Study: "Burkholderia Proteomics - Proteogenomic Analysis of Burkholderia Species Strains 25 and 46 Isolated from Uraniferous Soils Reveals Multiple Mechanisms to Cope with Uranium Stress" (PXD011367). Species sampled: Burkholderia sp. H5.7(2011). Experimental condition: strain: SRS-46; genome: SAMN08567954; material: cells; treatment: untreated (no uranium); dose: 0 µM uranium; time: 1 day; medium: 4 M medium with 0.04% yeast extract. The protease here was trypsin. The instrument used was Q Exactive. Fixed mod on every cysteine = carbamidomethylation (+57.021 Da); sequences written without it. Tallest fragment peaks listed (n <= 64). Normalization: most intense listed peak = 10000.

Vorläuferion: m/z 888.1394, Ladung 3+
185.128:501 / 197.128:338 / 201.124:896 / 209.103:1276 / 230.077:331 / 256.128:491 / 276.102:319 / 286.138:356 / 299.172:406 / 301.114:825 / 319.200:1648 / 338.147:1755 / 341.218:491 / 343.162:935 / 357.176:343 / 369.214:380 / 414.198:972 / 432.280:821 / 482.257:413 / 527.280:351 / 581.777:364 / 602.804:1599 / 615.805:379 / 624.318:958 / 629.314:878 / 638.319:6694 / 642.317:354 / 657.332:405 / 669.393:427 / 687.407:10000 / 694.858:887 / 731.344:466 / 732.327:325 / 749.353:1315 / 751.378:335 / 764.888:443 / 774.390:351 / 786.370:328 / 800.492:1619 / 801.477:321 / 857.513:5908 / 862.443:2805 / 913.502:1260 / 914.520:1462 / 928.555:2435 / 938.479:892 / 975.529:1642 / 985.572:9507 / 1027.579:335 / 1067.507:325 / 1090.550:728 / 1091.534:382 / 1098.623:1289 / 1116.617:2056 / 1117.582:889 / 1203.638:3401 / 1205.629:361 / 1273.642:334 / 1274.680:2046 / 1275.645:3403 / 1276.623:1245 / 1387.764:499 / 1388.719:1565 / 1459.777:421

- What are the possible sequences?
  AHEPNSLLLDNALASMGAGLPSAIATK [high, 99%]

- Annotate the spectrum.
  687.407,y7+
985.572,y11+
638.319,b12++
857.513,y9+
1275.645,b12+
1203.638,y13+
862.443,b8+
928.555,y10+
1116.617,y12+
1274.680,y14+
338.147,b3+
319.200,y3+
975.529,b9+
800.492,y8+
602.804,b11++
1388.719,b13+
749.353,b7+
209.103,b2+
414.198,internal-LDNA
343.162,internal-LDN
201.124,internal-SL
694.858,b13++
629.314,b12-H2O++
301.114,internal-DNA
432.280,y4+
1090.550,b10+
185.128,internal-AL
1387.764,y15+
256.128,internal-PSA
731.344,b7-H2O+
764.888,b15-H2O++
669.393,y7-H2O+
1459.777,b14+
299.172,internal-NAL
369.214,internal-LPSA
230.077,internal-DN
732.327,b7-NH3+
276.102,internal-SMG